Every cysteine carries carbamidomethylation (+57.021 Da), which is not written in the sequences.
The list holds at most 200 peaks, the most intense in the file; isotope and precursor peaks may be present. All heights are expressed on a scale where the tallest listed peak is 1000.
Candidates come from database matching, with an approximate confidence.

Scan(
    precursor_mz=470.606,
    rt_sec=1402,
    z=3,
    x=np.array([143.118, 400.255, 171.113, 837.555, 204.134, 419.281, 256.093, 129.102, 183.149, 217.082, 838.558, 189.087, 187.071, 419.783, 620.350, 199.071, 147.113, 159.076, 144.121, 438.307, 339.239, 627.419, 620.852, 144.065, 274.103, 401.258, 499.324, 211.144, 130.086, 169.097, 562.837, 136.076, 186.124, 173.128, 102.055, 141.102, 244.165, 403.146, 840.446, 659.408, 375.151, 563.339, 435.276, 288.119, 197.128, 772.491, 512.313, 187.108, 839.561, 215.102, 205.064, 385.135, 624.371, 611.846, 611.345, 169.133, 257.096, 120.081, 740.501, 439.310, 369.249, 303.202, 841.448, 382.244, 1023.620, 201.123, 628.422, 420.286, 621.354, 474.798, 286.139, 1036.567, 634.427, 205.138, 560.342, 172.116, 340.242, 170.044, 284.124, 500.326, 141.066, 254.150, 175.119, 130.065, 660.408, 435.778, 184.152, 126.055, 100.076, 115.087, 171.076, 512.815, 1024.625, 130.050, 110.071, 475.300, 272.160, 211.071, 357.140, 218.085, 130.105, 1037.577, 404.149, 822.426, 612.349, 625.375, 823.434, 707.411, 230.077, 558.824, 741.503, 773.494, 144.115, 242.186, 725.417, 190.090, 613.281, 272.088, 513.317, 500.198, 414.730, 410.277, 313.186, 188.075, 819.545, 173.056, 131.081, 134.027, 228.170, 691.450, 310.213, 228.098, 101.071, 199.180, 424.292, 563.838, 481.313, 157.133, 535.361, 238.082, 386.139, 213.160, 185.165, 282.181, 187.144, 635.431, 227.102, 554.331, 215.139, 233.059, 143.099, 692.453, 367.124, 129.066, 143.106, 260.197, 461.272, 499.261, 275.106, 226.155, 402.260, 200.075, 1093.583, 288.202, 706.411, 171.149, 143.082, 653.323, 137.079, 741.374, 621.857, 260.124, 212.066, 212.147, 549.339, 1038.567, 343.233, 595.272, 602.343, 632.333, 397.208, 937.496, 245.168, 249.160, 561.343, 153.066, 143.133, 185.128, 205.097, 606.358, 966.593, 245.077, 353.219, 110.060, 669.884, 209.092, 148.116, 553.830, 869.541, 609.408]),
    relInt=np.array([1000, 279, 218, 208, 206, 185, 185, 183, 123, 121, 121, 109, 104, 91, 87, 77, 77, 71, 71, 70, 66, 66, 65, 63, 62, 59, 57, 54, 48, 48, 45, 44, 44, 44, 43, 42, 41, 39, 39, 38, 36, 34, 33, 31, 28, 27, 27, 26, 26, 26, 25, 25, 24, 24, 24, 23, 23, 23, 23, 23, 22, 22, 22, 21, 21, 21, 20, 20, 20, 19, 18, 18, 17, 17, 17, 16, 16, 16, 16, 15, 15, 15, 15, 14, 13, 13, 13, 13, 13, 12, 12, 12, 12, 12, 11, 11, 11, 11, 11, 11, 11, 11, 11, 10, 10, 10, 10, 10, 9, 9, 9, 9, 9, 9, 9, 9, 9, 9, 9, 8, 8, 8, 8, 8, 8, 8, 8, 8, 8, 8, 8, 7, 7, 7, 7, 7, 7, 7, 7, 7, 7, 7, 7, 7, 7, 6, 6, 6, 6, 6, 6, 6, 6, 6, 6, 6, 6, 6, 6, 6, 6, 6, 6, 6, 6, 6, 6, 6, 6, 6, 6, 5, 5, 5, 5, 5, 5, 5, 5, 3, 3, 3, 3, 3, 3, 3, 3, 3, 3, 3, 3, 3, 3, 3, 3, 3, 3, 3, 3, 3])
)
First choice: AVDTGEPIKVPVGK
Match probability: 99%
Runners-up: n/a
Formula: C63H108N16O20 | Monoisotopic mass: 1408.7926 Da | Intensity explained: 79% | Backbone bonds with an ion: 13 of 13 | Source protein: ATP synthase subunit beta (atpD, A3DIM9) | Position in protein: 72-85 | Order not fixed by the main ion series: none
Explained peaks: [(147.11, "y1"), (204.13, "y2"), (303.20, "y3"), (400.26, "y4"), (499.32, "y5"), (627.42, "y6"), (740.50, "y7"), (837.56, "y8"), (419.28, "y8++"), (966.59, "y9"), (1023.62, "y10"), (512.31, "y10++"), (562.84, "y11++"), (620.35, "y12++"), (669.88, "y13++"), (171.11, "b2"), (286.14, "b3"), (129.10, "y1-H2O"), (130.09, "y1-NH3"), (186.12, "y2-H2O"), (187.11, "y2-NH3"), (382.24, "y4-H2O"), (474.80, "y9-H2O++"), (553.83, "y11-H2O++"), (611.35, "y12-H2O++"), (143.12, "a2"), (131.08, "int. TG-CO"), (141.07, "int. TG-H2O"), (159.08, "int. TG"), (169.13, "int. VP-CO"), (183.15, "int. PI-CO"), (187.07, "int. GE"), (189.09, "int. DT-CO"), (197.13, "int. VP"), (199.07, "int. DT-H2O"), (209.09, "int. EP-H2O"), (211.14, "int. PI"), (215.10, "int. VD"), (217.08, "int. DT"), (227.10, "int. EP"), (228.17, "int. KV"), (242.19, "int. IK"), (254.15, "int. PVG"), (256.09, "int. DTG-H2O"), (274.10, "int. DTG"), (284.12, "int. GEP"), (288.12, "int. TGE"), (339.24, "int. PIK"), (353.22, "int. VPVG"), (397.21, "int. GEPI"), (403.15, "int. DTGE"), (424.29, "int. KVPV"), (438.31, "int. PIKV"), (535.36, "int. PIKVP"), (634.43, "int. PIKVPV"), (102.06, "imm. E"), (148.12, "y1 M+1"), (172.12, "b2 M+1"), (184.15, "int. PI-CO M+1"), (188.08, "int. GE M+1"), (190.09, "int. DT-CO M+1"), (200.08, "int. DT-H2O M+1"), (205.14, "y2 M+1"), (212.15, "int. PI M+1"), (218.09, "int. DT M+1"), (257.10, "int. DTG-H2O M+1"), (275.11, "int. DTG M+1"), (340.24, "int. PIK M+1"), (401.26, "y4 M+1"), (402.26, "y4 M+2"), (404.15, "int. DTGE M+1"), (419.78, "y8++ M+1"), (420.29, "y8++ M+2"), (439.31, "int. PIKV M+1"), (475.30, "y9-H2O++ M+1"), (500.33, "y5 M+1"), (512.82, "y10++ M+1"), (513.32, "y10++ M+2"), (563.34, "y11++ M+1"), (563.84, "y11++ M+2"), (611.85, "y12-H2O++ M+1"), (612.35, "y12-H2O++ M+2"), (620.85, "y12++ M+1"), (621.35, "y12++ M+2"), (621.86, "y12++ M+3"), (628.42, "y6 M+1"), (635.43, "int. PIKVPV M+1"), (741.50, "y7 M+1"), (838.56, "y8 M+1"), (839.56, "y8 M+2"), (1024.63, "y10 M+1")]

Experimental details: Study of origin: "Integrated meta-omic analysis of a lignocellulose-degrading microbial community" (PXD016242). Experimental condition: organism: SEM1b microbial consortium (Ruminiclostridium thermocellum, Coprothermobacter proteolyticus, Methanothermobacter thermautotrophicus and others); material: cells from culture; medium: spruce cellulose medium; time: 23 h. Enzyme used for proteolysis: trypsin. Precursors were fragmented using HCD; instrument: Q Exactive.